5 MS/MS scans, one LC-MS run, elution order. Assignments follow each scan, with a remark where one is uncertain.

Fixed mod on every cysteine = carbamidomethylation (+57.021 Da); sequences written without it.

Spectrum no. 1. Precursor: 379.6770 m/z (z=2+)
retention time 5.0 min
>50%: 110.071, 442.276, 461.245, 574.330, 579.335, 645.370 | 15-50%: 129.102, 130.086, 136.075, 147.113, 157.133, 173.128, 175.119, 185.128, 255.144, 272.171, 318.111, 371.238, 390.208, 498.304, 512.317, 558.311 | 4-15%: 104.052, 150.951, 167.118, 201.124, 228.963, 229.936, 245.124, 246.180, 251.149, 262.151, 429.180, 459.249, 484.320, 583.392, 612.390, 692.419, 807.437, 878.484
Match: unassigned
Neutral mass: 757.339 Da
Some peaks fit a peptide that may have been co-isolated: KMADLHAVPR (3+), giving 175.119 y1 | 272.171 y2 | 371.238 y3 | 442.276 y4 | 579.335 y5 | 692.419 y6 | 878.484 y8

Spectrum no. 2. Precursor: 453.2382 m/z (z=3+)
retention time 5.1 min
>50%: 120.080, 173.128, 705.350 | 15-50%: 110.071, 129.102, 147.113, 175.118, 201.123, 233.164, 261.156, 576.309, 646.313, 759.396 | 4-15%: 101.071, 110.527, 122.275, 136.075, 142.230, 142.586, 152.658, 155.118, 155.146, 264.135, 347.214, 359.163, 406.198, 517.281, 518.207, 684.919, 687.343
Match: no reliable match
Neutral mass: 1356.693 Da

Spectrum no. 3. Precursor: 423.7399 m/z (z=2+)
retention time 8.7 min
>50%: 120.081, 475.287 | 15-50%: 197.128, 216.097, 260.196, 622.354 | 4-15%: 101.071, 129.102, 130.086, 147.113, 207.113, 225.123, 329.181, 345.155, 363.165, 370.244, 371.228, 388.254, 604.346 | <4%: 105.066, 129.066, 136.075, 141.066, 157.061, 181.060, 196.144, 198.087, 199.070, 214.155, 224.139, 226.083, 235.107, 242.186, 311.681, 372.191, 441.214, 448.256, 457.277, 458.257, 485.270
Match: unidentified
Neutral mass: 845.465 Da

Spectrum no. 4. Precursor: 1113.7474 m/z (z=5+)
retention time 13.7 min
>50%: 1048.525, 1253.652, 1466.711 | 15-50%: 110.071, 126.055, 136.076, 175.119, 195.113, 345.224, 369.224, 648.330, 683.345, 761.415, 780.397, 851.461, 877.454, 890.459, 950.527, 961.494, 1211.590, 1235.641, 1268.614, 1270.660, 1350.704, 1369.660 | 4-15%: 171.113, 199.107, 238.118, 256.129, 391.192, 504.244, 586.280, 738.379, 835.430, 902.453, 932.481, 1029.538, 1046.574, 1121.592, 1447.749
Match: no confident match
Neutral mass: 5563.701 Da

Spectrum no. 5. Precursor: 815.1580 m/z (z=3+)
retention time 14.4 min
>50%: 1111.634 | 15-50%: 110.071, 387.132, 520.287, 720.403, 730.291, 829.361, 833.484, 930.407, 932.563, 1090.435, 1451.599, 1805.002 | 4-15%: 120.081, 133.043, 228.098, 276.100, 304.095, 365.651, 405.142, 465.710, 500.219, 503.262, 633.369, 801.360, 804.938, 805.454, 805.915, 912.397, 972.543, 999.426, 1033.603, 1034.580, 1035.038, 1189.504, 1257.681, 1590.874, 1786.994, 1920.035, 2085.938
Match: no reliable match
Neutral mass: 2442.452 Da

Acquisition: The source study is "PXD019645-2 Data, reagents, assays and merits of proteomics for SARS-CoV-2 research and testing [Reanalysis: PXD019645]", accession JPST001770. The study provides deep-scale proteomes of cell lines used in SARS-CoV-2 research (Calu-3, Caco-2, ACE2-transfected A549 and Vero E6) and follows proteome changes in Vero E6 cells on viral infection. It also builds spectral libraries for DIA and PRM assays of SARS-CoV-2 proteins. Digest: trypsin. MS used: Orbitrap Fusion Lumos.